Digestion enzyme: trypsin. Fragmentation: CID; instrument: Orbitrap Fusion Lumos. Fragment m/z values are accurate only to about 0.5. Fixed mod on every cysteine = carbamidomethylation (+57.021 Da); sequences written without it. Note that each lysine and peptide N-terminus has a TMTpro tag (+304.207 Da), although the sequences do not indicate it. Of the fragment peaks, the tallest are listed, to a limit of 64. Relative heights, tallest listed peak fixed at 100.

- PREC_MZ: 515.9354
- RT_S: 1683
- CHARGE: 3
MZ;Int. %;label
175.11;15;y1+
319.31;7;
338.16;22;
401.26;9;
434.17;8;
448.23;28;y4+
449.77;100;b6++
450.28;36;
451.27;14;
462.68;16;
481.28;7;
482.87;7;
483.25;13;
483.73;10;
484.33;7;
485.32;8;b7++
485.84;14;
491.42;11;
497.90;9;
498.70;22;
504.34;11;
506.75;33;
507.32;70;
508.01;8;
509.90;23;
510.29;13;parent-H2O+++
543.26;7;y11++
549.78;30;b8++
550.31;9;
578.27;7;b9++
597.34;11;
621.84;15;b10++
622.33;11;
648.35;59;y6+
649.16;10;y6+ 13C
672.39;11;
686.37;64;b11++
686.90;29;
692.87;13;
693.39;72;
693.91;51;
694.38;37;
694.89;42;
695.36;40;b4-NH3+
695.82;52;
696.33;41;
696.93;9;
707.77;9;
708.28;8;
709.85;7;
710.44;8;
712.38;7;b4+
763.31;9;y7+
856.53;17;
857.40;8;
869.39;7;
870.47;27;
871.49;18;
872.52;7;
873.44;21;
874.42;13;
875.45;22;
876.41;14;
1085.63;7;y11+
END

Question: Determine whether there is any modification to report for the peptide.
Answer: No, none.

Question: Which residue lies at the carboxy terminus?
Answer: R (arginine).

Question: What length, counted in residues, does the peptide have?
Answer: 12 residues in total.

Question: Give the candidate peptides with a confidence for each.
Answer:
- RPPGADAEGSER (very strong)

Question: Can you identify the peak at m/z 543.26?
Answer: The peak at m/z 543.26 is y11++: the last 11 residues (PPGADAEGSER), charge 2+.

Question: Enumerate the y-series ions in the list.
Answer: y1, y4, y6, y7 and y11.

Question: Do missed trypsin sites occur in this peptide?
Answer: Zero.

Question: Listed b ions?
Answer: b4, b6, b7, b8, b9, b10 and b11.